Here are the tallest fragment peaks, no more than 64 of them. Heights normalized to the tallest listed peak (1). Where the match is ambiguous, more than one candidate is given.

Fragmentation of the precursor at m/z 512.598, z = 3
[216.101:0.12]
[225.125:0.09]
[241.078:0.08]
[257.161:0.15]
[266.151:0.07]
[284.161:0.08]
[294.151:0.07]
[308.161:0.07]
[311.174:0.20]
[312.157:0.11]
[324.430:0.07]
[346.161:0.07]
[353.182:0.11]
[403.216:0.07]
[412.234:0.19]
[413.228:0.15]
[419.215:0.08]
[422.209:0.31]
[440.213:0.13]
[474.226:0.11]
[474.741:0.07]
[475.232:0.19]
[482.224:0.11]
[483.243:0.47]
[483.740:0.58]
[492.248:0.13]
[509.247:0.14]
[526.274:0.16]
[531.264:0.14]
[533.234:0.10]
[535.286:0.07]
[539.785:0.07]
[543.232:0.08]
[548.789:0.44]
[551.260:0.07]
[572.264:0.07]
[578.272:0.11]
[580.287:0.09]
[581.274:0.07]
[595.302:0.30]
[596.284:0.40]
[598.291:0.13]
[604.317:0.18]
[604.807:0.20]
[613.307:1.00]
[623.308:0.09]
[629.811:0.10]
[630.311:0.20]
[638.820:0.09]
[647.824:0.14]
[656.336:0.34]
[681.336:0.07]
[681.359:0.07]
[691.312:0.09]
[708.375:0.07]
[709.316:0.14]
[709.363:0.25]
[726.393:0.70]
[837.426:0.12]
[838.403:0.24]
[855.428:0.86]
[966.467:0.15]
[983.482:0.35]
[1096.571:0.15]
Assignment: (-18.01)-ELSQLQELSNHQK, 0.75
Ion assignments:
225.13 b2
257.16 y2-18
284.16 a3
312.16 b3
412.23 y3
419.22 y7-18^2
422.21 b4-18
440.21 b4
483.24 y8-18^2
483.74 y8-17^2
492.25 y8^2
509.25 y4-17
526.27 y4
535.29 b5-18
539.79 y9-18^2
548.79 y9^2
595.30 y5-18
596.28 y5-17
604.32 y10-17^2
613.31 y5
647.82 y11-17^2
656.34 y11^2
681.36 b6
708.38 y6-18
709.36 y6-17
726.39 y6
837.43 y7-18
838.40 y7-17
855.43 y7
966.47 y8-17
983.48 y8
1096.57 y9

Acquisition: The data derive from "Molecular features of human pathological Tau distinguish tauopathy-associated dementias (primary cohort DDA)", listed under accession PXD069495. Sample organism: Homo sapiens. Sample conditions: material: cerebral cortex; clinical group: chronic traumatic encephalopathy; extract: sarkosyl-insoluble fraction. Protease for the digest: trypsin. Acquisition instrument: timsTOF Pro.